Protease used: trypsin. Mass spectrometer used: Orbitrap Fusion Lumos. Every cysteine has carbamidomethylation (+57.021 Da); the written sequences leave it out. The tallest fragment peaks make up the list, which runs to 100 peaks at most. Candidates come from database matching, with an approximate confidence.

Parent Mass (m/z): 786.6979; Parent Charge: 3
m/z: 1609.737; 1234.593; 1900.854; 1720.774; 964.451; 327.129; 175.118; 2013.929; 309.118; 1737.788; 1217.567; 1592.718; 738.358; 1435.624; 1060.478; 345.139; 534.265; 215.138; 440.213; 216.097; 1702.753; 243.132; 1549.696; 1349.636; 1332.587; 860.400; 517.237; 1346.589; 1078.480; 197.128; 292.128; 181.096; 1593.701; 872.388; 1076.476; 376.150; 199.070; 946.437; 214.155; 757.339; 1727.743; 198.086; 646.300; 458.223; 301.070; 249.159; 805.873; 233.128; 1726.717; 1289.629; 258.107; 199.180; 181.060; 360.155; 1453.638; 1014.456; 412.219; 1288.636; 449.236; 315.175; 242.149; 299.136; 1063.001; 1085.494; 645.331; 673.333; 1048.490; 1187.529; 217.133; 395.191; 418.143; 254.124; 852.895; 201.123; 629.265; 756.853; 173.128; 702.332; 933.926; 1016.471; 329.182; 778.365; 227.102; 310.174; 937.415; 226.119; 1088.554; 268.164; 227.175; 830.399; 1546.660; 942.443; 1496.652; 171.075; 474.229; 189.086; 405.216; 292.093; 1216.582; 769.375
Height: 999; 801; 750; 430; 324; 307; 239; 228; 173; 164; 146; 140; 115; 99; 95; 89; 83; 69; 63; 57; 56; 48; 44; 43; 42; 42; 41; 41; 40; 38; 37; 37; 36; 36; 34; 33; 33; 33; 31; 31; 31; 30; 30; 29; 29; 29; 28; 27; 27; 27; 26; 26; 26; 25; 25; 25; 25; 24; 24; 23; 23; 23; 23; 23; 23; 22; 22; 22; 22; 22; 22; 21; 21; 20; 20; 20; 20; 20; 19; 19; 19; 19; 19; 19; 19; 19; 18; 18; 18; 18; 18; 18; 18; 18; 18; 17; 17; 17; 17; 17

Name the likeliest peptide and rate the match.
#1 ESQLYQPYDNRPEGFPFDR (confident, 99%)

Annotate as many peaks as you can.
y1 175.118 | a2 189.086 | internal SQ-H2O 198.086 | b2-H2O 199.070 | internal QL-CO 214.155 | internal SQ 216.097 | internal QP 226.119 | internal PE 227.102 | internal QL 242.149 | internal YQ 292.128 | b3-H2O 327.129 | internal SQL 329.182 | b3 345.139 | internal PFD 360.155 | internal PYD 376.150 | b4-H2O 440.213 | b4 458.223 | y4-NH3 517.237 | y4 534.265 | y6 738.358 | y14-H2O^2+ 860.400 | y8-H2O 946.437 | y8 964.451 | y10-H2O 1216.582 | y10-NH3 1217.567 | y10 1234.593 | y11-NH3 1332.587 | y13-NH3 1592.718 | y13 1609.737 | y14-NH3 1720.774 | y14 1737.788 | y15 1900.854 | y16 2013.929